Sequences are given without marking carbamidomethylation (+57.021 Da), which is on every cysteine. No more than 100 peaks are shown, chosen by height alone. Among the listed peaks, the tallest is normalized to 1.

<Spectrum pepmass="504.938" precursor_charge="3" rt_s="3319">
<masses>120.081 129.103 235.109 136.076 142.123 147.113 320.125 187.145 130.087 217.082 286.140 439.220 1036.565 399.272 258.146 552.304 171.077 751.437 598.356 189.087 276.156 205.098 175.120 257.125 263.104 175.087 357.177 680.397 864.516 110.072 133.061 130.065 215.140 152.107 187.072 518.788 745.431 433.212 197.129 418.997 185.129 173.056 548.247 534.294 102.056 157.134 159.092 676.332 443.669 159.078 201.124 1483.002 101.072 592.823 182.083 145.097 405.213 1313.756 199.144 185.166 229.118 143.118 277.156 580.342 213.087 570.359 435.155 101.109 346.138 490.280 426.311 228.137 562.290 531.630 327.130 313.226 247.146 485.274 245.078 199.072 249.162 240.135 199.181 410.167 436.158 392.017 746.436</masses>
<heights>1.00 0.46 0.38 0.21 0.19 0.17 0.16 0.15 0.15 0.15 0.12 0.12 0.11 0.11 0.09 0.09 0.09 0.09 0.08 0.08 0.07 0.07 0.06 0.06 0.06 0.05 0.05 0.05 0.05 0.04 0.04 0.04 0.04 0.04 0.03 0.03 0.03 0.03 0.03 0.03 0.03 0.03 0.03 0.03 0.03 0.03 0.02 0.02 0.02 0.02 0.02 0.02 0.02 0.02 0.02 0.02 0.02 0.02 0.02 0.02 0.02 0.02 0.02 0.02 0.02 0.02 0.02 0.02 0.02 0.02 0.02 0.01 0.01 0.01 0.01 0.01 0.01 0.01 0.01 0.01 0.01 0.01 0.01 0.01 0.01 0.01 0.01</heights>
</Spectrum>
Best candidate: ITDFGDLAKIYEK [99%]
Formula: C70H109N15O22
Explained intensity: 75%
Bonds covered: 10 of 12
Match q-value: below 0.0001
Source protein: Cytoplasmic filament protein A (HMPREF9195_01618, A0AA87TEN0)
Order taken from the database: I1-T2, D3-F4
Matched peaks: 147.113 [y1], 276.156 [y2], 439.220 [y3], 552.304 [y4], 680.397 [y5], 751.437 [y6], 864.516 [y7], 490.280 [y8^2+], 1036.565 [y9], 518.788 [y9^2+], 215.140 [b2], 129.103 [y1-18], 130.087 [y1-17], 258.146 [y2-18], 534.294 [y4-18], 197.129 [b2-18], 187.145 [a2], 157.134 [LA-28 internal], 173.056 [GD internal], 185.129 [LA internal], 189.087 [TD-28 internal], 199.072 [TD-18 internal], 201.124 [DL-28 internal], 205.098 [FG internal], 217.082 [TD internal], 229.118 [DL internal], 235.109 [DF-28 internal], 249.162 [IY-28 internal], 263.104 [DF internal], 277.156 [IY internal], 286.140 [GDL internal], 313.226 [LAK internal], 320.125 [DFG internal], 357.177 [GDLA internal], 426.311 [LAKI internal], 433.212 [FGDL internal], 435.155 [DFGD internal], 101.109 [imm K], 102.056 [imm E], 120.081 [imm F], 136.076 [imm Y], 436.158 [DFGD internal M+1]

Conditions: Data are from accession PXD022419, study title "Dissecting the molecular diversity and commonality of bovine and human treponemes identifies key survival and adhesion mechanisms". Conditions of this sample: material: cell pellet. The peptides result from digestion with trypsin. Spectra from Q Exactive.